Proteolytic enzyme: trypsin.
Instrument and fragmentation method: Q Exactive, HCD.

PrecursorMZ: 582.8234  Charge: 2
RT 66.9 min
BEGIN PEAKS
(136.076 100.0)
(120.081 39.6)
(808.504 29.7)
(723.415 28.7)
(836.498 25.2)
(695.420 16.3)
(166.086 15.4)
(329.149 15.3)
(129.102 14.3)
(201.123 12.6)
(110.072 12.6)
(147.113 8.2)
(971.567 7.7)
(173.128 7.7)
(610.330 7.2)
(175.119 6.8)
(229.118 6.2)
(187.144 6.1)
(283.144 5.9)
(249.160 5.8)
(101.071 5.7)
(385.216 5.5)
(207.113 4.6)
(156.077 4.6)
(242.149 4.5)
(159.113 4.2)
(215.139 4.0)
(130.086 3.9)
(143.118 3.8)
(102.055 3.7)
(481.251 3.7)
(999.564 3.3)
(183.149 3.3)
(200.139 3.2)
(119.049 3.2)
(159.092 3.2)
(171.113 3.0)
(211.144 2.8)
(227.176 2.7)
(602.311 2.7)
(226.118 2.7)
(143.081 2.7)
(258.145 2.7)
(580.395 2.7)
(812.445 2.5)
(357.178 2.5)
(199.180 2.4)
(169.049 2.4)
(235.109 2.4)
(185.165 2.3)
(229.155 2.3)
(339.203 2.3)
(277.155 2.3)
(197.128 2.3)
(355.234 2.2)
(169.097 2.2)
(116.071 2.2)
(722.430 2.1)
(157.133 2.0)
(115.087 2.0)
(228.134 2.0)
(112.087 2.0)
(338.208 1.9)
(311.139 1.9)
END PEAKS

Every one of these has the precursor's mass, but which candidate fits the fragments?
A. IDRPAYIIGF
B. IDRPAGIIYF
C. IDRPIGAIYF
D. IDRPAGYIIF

IDRPAGIIYF, labeled B.

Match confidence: near certain, 99%
Peaks accounted for: imm(Y) = 136.076 | imm(F) = 120.081 | a8 = 808.504 | b7 = 723.415 | b8 = 836.498 | a7 = 695.420 | y1 = 166.086 | y2 = 329.149 | a2 = 201.123 | a9 = 971.567 | b6 = 610.330 | b2 = 229.118 | b3 = 385.216 | internal-AGI = 242.149 | internal-GI-CO = 143.118 | b9 = 999.564 | internal-GI = 171.113 | internal-II = 227.176 | internal-PAG = 226.118 | internal-II-CO = 199.180 | internal-PAGI = 339.203 | b5 2+ = 277.155 | internal-AGII = 355.234 | internal-PA = 169.097 | imm(R-NH3) = 112.087 | y2-H2O = 311.139